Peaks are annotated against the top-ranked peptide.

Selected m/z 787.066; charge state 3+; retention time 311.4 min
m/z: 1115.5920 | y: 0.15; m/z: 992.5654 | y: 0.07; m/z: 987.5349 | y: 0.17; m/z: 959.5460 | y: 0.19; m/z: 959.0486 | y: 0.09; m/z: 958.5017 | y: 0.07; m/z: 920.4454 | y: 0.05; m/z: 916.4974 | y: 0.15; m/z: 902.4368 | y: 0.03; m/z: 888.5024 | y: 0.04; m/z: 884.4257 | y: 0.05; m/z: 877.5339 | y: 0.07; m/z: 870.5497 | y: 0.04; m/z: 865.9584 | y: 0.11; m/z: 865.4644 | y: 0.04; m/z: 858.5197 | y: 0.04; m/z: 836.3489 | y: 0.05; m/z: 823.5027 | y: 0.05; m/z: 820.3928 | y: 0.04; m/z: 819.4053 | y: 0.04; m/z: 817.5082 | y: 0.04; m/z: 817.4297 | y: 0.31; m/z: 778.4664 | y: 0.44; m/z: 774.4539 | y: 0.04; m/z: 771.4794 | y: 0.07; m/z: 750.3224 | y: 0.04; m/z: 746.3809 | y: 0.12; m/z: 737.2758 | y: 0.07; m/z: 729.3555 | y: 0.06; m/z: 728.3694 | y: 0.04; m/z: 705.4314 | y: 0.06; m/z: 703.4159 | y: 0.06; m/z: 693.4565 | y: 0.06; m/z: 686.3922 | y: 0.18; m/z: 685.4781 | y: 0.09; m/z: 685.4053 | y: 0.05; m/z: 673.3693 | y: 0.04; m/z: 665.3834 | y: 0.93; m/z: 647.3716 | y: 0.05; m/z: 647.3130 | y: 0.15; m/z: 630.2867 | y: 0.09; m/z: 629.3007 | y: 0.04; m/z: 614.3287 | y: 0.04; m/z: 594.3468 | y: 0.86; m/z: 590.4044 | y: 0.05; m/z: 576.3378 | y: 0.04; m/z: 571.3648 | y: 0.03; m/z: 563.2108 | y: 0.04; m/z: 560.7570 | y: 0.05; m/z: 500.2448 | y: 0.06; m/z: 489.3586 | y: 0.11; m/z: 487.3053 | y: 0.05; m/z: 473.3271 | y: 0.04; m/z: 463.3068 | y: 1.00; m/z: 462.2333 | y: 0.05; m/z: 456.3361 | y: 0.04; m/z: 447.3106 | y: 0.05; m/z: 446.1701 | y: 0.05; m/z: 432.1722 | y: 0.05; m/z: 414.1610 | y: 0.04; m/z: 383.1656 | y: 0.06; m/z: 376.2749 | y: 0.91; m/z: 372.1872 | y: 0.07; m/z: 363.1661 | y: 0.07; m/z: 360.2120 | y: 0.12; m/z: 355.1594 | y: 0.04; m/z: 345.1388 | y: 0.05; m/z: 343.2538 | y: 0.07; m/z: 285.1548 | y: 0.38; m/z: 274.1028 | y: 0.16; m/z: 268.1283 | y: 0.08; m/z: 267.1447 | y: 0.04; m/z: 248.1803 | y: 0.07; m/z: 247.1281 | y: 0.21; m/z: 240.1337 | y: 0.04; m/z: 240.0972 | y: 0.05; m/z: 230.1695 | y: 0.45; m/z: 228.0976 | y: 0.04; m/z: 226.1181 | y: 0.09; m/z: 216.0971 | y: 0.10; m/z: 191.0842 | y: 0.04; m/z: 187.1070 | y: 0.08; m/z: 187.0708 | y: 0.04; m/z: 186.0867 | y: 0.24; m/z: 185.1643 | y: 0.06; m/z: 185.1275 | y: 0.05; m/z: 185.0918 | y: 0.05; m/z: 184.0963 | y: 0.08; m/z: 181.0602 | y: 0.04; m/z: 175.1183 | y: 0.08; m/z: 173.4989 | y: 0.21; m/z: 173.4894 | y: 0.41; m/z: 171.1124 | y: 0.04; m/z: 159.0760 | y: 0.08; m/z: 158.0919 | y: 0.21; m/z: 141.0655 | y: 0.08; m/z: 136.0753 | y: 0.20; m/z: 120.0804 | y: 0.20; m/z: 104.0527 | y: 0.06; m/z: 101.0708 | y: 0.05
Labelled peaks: 376.2749 (y_1 +K[+229.1629]), 463.3068 (y_2 +S), 594.3468 (y_3 +M), 665.3834 (y_4 +A), 778.4664 (y_5 +L), 877.5339 (y_6 +V), 992.5654 (y_7 +D), 186.0867 (b_2 +NA), 285.1548 (b_3 +V), 372.1872 (b_4 +S), 500.2448 (b_5 +Q), 647.3130 (b_6 +F), 746.3809 (b_7 +V), 920.4454 (b_9 +SS), 576.3378 (y_3-H2O), 647.3716 (y_4-H2O), 267.1447 (b_3-H2O), 268.1283 (b_3-NH3), 355.1594 (b_4-NH3), 629.3007 (b_6-H2O), 630.2867 (b_6-NH3), 728.3694 (b_7-H2O), 729.3555 (b_7-NH3), 902.4368 (b_9-H2O), 158.0919 (a_2), 141.0655 (int SA-H2O), 159.0760 (int SA), 171.1124 (int AV), 185.1275 (int LA), 187.0708 (int AD), 187.1070 (int VS), 216.0971 (int SQ), 274.1028 (int SAD), 345.1388 (int ASAD), 363.1661 (int SQF), 462.2333 (int VSQF), 101.0708 (Q immonium), 104.0527 (M immonium), 120.0804 (F immonium), 230.1695 (tag ion)
Matches:
  NAVSQFVSSMSASADVLAMSK[+229.1629] (firm, 99%)
Formula: C97[13C]4H168N25[15N]O34S2
Theoretical neutral mass: 2358.1762 Da
Bonds covered: 14 of 20
Observed mass: 2358.176 Da

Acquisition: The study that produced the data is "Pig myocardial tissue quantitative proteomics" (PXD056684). The sample is from Sus scrofa domesticus. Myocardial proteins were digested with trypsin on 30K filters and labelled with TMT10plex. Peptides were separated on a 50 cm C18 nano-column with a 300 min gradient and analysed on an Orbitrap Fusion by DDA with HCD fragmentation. Recorded for this sample: strain: Large White; material: myocardial tissue. Digestion: trypsin. The spectra come from Orbitrap Fusion, and fragmentation was by HCD.